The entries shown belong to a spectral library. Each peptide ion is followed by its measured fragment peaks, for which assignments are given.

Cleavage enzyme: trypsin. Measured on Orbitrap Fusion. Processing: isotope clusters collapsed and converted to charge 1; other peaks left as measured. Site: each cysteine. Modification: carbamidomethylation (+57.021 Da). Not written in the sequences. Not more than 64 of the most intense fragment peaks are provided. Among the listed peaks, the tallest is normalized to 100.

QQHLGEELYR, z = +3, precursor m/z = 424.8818
102.055/14.76 = immonium E
110.072/27.76 = immonium H
112.076/21.06
120.081/46.44
127.050/6.53
129.067/6.08
129.102/24.33
130.050/5.40
130.086/10.90
131.118/6.65
133.086/27.08
134.027/11.71
136.076/31.93 = immonium Y
142.032/26.39
147.113/20.73
149.024/13.59
154.032/9.34
155.047/5.48
160.042/61.13
169.134/4.23
171.149/4.39
172.072/11.58
175.119/44.04 = y1+
177.113/7.18
178.053/9.35
187.144/8.73
197.128/7.48
202.053/27.17
210.025/17.81
213.016/11.48
221.334/7.51
221.592/5.24
221.961/90.23
233.043/13.26
239.971/22.14
246.941/4.24
247.948/6.45
249.097/5.91
249.948/11.68
262.074/31.27
266.960/10.25
278.024/71.97
293.063/58.84
305.061/7.18
307.974/8.05
321.155/8.26 = y2-NH3+
327.201/100.00
338.181/35.01 = y2+
340.022/11.48
343.231/9.53
353.086/5.83
373.188/10.46
376.174/11.24 = b3-H2O+
377.158/11.60 = b3-NH3+
430.266/30.18
451.267/21.17 = y3+
490.241/6.53 = b4-NH3+
529.340/6.60
547.260/7.03 = b5-NH3+
562.289/4.91
580.308/38.50 = y4+
676.408/7.76
736.394/21.17
766.367/6.87 = y6+
Confidence in the match: 0.99

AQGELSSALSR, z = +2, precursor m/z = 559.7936
101.071/7.70 = immonium Q
102.056/3.03 = immonium E
103.022/2.96
112.088/5.37 = immonium R-NH3
129.102/19.68
136.076/11.76
137.059/5.06
140.224/2.66
143.117/3.06
157.096/5.46
157.134/3.42
158.092/13.42 = y1-NH3+
160.042/9.51
166.050/6.14
175.119/100.00 = y1+
176.020/5.15
178.053/14.68
183.076/18.51 = b2-NH3+
199.180/3.16
200.103/28.33 = b2+
210.025/14.86
221.540/8.72
229.119/3.32
257.120/3.80 = b3+
273.119/12.20
386.207/20.27
446.271/3.05 = y4+
524.272/3.23 = y10++
533.304/13.71 = y5+
542.297/12.79
546.296/3.40
620.334/28.97 = y6+
733.415/17.99 = y7+
919.479/69.37 = y9+
Confidence in the match: 0.99